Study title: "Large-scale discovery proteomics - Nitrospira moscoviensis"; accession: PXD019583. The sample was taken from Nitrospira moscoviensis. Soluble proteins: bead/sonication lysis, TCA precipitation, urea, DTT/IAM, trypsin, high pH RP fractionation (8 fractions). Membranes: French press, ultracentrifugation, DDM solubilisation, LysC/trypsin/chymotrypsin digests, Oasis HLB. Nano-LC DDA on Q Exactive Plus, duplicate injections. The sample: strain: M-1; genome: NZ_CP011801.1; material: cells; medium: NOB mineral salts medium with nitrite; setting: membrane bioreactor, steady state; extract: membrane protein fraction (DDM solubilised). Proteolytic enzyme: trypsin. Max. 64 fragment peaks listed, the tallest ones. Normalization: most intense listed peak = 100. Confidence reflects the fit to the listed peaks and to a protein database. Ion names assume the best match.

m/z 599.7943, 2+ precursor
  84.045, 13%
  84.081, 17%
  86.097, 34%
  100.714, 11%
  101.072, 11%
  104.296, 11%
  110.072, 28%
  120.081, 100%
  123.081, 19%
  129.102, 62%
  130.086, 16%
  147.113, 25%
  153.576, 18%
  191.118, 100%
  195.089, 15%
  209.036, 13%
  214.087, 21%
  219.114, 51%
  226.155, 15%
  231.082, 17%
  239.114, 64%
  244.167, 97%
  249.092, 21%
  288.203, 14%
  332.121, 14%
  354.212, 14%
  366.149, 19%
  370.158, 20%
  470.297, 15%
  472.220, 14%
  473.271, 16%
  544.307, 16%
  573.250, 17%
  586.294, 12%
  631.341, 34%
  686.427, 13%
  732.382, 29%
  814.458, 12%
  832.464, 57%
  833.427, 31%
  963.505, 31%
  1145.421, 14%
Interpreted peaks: y1 +K 147.113, y2 +P 244.167, y4 +TQ 473.271, y5 +A 544.307, y6 +S 631.341, y7 +T 732.382, y8 +T 833.427, b2 +AF 219.114, b3 +M[Oxidation] 366.149, y1-H2O 129.102, y1-NH3 130.086, y2-H2O 226.155, y3-H2O 354.212, a2 191.118, int. M[Oxidation]T-H2O 231.082, int. M[Oxidation]T 249.092, imm Q-NH3 84.045, imm K-NH3 84.081, imm Q 101.072, imm F 120.081
ID: AFM[Oxidation]TTSATQPK - 99%
Explained intensity: 60%
Specificity: one end was not made by the enzyme